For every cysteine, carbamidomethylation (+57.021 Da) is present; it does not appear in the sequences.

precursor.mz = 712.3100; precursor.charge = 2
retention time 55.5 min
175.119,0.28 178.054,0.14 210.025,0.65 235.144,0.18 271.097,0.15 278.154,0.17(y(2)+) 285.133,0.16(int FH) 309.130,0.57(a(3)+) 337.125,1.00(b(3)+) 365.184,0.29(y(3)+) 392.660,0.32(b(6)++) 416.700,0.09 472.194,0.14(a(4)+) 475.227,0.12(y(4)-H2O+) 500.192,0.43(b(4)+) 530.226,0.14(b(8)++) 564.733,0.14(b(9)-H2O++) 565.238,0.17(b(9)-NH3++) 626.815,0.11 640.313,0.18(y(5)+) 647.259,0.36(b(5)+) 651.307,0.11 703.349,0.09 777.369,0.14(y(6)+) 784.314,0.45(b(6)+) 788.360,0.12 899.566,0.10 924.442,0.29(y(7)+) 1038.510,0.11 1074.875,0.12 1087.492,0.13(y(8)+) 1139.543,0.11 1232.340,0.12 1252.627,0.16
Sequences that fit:
1. (fo)-GNHYFHFQSMK - 0.90
Modified residues: formylation on the N-terminus
Formula: C65H86N18O17S
Calculated mass: 1422.6139 Da
Mass error: -5.9 ppm
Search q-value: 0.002
Protein: Hemopexin (hpxa, A0A1S3PQV6)
Protein's organism: Salmo salar
Order taken from the database: G1-H3, F7-Q8, M10-K11

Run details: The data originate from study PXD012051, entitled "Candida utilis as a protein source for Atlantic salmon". The specimen is from Salmo salar. Plasma diluted to 40 µg protein, in-solution trypsin digestion, ZipTip C18 cleanup; nanoLC on 50 cm Acclaim PepMap C18 coupled to Q Exactive, DDA top-10 HCD, label-free MS1 quantification with MaxQuant. The sample: material: blood plasma. Peptides were produced with trypsin as the protease. Run on Q Exactive.